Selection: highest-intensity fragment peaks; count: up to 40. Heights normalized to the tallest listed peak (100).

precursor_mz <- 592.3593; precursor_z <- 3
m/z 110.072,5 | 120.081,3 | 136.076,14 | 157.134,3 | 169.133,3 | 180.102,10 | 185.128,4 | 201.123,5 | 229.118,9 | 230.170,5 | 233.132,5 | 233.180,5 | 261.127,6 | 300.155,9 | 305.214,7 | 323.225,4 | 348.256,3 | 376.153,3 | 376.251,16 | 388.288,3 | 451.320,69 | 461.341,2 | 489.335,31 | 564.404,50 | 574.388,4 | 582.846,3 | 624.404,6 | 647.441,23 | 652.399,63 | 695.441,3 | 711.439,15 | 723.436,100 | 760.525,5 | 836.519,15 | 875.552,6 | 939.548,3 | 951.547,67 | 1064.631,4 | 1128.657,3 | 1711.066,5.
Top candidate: (+304.21)-ALYAIDLM(+15.99)LK(+304.21)
Assignment confidence: 99%
Competing matches: -
Modified residues: a TMTpro tag on the N-terminus, oxidation on M8 and a TMTpro tag on K10
Formula: C70[13C]14H141N13[15N]4O21S
Calculated monoisotopic mass: 1774.0560 Da
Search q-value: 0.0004
Taxon: Python bivittatus
Peak assignments: 136.076: Y immonium; 157.134: int AI-28; 185.128: int AI; 201.123: int ID-28; 229.118: int ID; 233.132: int LM(+15.99)-28; 261.127: int LM(+15.99); 300.155: int AID; 305.214: whole tag; 348.256: a1; 376.153: int DLM(+15.99); 376.251: b1; 451.320: y1; 461.341: a2; 489.335: b2; 564.404: y2; 624.404: a3; 647.441: y3-64; 652.399: b3; 695.441: a4; 711.439: y3; 723.436: b4; 760.525: y4-64; 836.519: b5; 875.552: y5-64; 939.548: y5; 951.547: b6; 1064.631: b7

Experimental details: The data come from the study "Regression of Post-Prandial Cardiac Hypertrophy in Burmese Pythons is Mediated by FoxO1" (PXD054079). Organism: Python bivittatus. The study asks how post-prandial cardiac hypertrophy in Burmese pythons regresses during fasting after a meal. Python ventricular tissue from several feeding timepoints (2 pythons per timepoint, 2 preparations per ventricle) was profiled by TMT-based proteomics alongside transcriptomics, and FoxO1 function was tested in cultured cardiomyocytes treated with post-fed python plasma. Experimental condition: material: heart ventricle tissue; mixed: pooled feeding timepoints (TMT multiplex). The peptides come from proteins digested with trypsin. Instrument | Q Exactive HF-X. Note that fragments of known charge are reported as if singly charged.